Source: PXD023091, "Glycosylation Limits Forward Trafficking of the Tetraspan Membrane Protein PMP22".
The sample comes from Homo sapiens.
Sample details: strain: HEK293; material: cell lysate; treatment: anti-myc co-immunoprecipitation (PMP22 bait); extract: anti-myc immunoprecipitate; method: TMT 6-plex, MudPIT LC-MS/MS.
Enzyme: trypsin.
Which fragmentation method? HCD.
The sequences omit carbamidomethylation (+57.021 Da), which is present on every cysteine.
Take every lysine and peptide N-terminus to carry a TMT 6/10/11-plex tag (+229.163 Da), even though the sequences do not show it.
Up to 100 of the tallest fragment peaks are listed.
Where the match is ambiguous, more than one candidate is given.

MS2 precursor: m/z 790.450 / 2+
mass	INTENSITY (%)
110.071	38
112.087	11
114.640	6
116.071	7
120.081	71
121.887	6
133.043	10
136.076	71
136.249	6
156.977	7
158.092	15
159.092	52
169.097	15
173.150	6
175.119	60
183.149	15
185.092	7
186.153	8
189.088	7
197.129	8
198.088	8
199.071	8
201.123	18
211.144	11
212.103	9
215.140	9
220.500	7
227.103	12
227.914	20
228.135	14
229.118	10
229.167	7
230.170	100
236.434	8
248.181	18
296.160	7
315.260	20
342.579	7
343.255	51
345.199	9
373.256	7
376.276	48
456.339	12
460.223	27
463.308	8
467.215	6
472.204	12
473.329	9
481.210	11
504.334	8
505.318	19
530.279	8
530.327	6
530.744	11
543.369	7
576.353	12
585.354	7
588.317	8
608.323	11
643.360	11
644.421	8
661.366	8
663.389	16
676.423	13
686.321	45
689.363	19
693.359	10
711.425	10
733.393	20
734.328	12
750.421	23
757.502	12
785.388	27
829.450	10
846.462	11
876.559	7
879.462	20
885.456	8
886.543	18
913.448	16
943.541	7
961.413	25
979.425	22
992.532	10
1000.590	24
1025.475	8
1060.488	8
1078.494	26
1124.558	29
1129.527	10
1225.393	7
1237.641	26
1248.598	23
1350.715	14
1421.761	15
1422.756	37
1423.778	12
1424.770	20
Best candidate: LISTLENLYER
Reliability: confident
Modified residues: only the fixed ones; Cleavages seen: 8 of 10; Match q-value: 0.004; Taxon: Homo sapiens; Residues whose order the peaks leave open: L8-E10
Identified fragments: imm. R-NH3 = 112.087, imm. Y = 136.076, y1-NH3 = 158.092, y1 = 175.119, whole tag = 230.170, a1 = 315.260, b1 = 343.255, b2 = 456.339, b3 = 543.369, b4 = 644.421, b5 = 757.502, b6 = 886.543, b7 = 1000.590, y9 = 1124.558, y10 = 1237.641